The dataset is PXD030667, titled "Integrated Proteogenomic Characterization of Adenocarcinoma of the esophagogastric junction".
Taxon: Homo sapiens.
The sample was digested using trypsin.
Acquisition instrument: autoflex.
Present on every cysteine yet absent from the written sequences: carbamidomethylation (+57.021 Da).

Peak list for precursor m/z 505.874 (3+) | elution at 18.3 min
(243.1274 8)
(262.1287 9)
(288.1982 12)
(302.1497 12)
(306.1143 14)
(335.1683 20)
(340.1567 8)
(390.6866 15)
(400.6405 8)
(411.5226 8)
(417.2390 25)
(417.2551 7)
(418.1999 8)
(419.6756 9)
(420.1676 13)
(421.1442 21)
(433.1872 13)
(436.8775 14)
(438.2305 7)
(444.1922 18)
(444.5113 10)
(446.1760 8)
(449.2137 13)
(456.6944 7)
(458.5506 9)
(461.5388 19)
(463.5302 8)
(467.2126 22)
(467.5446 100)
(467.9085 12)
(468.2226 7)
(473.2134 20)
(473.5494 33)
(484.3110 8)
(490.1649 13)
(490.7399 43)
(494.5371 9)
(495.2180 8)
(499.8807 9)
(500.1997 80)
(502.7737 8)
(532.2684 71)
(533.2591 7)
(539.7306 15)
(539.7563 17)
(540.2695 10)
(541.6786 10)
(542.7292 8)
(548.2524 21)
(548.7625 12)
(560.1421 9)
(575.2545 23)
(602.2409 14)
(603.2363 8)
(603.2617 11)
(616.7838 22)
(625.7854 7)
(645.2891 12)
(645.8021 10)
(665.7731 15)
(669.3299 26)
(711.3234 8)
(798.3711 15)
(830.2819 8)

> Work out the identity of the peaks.
288.1982 y2+
335.1683 y5++
390.6866 y6-H2O++
421.1442 b4-NH3+
473.2134 prec-H3PO4+++
473.5494 prec-H3PO4+++ isotope
490.7399 y8-H3PO4++
495.2180 int. LEHD
500.1997 prec-NH3+++
532.2684 y4+
539.7306 y8++
541.6786 b9-NH3++
548.2524 y9-H3PO4++
616.7838 y10-H3PO4++
645.2891 y11-H3PO4++
665.7731 y10++
669.3299 y5+
798.3711 y6+

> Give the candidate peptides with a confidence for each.
QGHDS(ph)LEHDELR (0.99)

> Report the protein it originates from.
Transcription initiation factor TFIID subunit 7 (TAF7, Q15545), residues 209 to 220.

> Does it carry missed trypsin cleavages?
Zero missed sites.

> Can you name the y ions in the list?
y2, y4, y5, y6, y8 and y10.

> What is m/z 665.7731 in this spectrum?
mz=665.7731; ion=y10++; description=the last 10 residues (HDSLEHDELR), charge 2+